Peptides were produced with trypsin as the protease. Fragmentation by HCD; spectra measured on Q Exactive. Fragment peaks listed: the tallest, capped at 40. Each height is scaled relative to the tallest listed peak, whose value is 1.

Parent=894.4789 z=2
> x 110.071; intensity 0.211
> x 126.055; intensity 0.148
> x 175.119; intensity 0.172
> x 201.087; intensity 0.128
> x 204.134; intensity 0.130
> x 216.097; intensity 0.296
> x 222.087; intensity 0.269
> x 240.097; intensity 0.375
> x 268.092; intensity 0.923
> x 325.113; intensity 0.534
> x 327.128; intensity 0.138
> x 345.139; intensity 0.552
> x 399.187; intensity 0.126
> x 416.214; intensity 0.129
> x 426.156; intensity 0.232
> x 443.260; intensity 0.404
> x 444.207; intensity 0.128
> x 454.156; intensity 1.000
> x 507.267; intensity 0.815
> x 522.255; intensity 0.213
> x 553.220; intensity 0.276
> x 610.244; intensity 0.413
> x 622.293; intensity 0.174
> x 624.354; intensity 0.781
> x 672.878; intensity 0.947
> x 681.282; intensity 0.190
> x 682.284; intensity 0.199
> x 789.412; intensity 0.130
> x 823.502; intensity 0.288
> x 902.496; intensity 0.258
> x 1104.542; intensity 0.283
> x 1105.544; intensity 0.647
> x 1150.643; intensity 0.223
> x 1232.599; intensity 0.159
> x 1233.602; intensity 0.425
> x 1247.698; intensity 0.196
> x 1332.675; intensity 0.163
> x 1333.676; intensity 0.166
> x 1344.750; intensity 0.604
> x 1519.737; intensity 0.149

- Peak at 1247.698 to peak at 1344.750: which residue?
  Measured gap 97.052 versus residue mass 97.053: a match to proline (P).

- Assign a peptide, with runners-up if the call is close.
  SGAEVPPPTEPAVLPAAGK
Reliability: near certain

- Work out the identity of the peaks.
  204.134 → y2
216.097 → b3
327.128 → b4-H2O
345.139 → b4
399.187 → int(TEPA)
416.214 → a5
443.260 → y5
444.207 → b5
522.255 → int(PPPTE)
624.354 → y13^2+
672.878 → y14^2+
823.502 → y9
1150.643 → y12
1247.698 → y13
1344.750 → y14